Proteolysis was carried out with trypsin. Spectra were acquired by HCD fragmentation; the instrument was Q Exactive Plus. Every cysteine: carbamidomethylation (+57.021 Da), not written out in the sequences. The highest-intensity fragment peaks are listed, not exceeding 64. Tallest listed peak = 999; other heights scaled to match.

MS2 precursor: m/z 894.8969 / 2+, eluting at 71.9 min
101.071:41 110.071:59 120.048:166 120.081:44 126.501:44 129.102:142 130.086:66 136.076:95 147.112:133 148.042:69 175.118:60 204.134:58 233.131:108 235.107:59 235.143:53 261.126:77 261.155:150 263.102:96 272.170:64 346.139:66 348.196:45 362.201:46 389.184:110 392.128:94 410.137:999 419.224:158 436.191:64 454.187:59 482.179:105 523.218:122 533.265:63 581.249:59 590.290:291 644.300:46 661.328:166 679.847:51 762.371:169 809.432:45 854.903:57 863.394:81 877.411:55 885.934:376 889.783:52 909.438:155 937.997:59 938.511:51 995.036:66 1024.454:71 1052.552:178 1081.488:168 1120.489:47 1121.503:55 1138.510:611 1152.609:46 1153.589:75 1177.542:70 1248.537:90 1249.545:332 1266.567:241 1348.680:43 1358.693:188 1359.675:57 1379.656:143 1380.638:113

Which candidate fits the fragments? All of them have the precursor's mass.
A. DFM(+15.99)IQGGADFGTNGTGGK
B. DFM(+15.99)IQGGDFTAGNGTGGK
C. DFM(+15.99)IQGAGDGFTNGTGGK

Option B: DFM(+15.99)IQGGDFTAGNGTGGK. Matches among the b and y ions: 14 for A, 17 for B and 13 for C.

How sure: 99%
Fragment annotation:
mz,ion
101.071,immonium Q
120.081,immonium F
129.102,y1-H2O
130.086,y1-NH3
147.112,y1
204.134,y2
233.131,int(M(+15.99)I-CO)
235.107,a2
261.126,int(M(+15.99)I)
261.155,y3
263.102,b2
346.139,b3-CH4SO
362.201,y4
389.184,int(M(+15.99)IQ)
392.128,b3-H2O
410.137,b3
419.224,y5
523.218,b4
533.265,y6
590.290,y7
644.300,y8-NH3
661.328,y8
762.371,y9
909.438,y10
1081.488,y12
1120.489,y13-H2O
1138.510,y13
1249.545,y14-NH3
1266.567,y14
1379.656,y15